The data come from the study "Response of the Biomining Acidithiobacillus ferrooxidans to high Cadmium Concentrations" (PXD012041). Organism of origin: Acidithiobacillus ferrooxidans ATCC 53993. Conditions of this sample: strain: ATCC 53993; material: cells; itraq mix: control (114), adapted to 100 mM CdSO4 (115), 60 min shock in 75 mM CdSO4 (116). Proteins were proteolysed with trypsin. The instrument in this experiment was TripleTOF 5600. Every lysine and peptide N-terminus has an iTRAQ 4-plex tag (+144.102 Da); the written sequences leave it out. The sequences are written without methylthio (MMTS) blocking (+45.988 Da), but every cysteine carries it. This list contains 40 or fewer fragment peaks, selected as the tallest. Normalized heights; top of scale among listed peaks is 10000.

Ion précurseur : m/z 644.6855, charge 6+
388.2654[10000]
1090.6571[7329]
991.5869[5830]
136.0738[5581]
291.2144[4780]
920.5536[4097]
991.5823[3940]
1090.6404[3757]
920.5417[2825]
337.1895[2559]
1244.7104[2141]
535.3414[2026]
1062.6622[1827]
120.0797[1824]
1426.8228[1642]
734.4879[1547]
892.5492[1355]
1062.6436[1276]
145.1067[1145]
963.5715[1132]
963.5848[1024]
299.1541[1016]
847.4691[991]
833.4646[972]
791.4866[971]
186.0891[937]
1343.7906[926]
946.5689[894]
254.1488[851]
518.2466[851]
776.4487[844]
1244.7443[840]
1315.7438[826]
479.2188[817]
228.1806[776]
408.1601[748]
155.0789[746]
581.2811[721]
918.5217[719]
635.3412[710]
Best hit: LGFKGEAVPGVTYYIQGAYDEAGLGNANALFPK, probability 0.90
Mods: only the fixed ones; Molecular formula: C171[13C]9H272N41[15N]3O50; Calculated mass: 3862.0307 Da; Error: +10.0 ppm; Explained intensity: 59%; Cleavages seen: 10 of 32; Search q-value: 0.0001; Protein: Major outer membrane protein 40 (omp40, Q9Z4J5); Position in protein: 65-97; Precursor neutral mass: 3862.069 Da
Annotated peaks: y1 at 291.2144; y2 at 388.2654; y3 at 535.3414; b4 at 734.4879; b5 at 791.4866; b6 at 920.5417; b7 at 991.5823; b8 at 1090.6571; b10 at 1244.7104; b11 at 1343.7906; b12-18 at 1426.8228; a6 at 892.5492; a7 at 963.5848; int(QG) at 186.0891; int(VPG) at 254.1488; imm(F) at 120.0797; imm(Y) at 136.0738